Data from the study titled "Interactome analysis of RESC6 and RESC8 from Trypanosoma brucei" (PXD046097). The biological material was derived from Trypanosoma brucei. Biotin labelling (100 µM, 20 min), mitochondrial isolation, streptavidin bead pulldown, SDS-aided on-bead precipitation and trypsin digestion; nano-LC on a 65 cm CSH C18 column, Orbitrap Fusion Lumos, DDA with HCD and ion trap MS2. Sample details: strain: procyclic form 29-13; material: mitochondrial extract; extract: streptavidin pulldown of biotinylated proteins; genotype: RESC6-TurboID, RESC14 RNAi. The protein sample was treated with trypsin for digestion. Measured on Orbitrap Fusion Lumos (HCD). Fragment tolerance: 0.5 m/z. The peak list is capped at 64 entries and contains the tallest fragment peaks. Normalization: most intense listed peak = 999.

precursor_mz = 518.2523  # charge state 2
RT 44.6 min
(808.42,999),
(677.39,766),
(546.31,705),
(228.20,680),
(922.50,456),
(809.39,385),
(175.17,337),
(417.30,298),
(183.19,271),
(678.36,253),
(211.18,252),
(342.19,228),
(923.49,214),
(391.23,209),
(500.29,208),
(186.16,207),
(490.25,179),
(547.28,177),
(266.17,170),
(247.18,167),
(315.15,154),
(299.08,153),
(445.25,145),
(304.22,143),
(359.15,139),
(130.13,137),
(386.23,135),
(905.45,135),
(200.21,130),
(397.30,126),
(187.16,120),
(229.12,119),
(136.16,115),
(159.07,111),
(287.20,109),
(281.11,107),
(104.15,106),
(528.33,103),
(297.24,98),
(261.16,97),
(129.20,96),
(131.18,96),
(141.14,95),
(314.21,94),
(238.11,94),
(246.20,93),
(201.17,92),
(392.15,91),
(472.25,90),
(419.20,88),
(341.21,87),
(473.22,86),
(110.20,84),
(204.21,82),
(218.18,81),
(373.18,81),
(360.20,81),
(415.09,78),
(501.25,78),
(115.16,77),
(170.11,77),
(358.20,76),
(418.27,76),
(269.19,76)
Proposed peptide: LNMMEIER
Reliability: 99%
Calculated monoisotopic mass: 1034.4889 Da; Precursor error: +1.1 ppm; Share of listed intensity explained: 60%; Bond coverage: 7 of 7; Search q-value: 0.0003; Protein: Trichohyalin (Tb07.13M20.220, Q57YC0); Species: Trypanosoma brucei
Marked peaks: 808.42 is y6; 677.39 is y5; 546.31 is y4; 228.20 is b2; 922.50 is y7; 809.39 is y6 isotope; 175.17 is y1; 417.30 is y3; 678.36 is y5 isotope; 211.18 is b2-NH3; 342.19 is b3-NH3; 923.49 is y7 isotope; 490.25 is b4; 547.28 is y4 isotope; 304.22 is y2; 359.15 is b3; 905.45 is y7-NH3; 200.21 is a2; 287.20 is y2-NH3; 104.15 is imm(M); 528.33 is y4-H2O; 472.25 is b4-H2O; 341.21 is b3-H2O; 418.27 is y3 isotope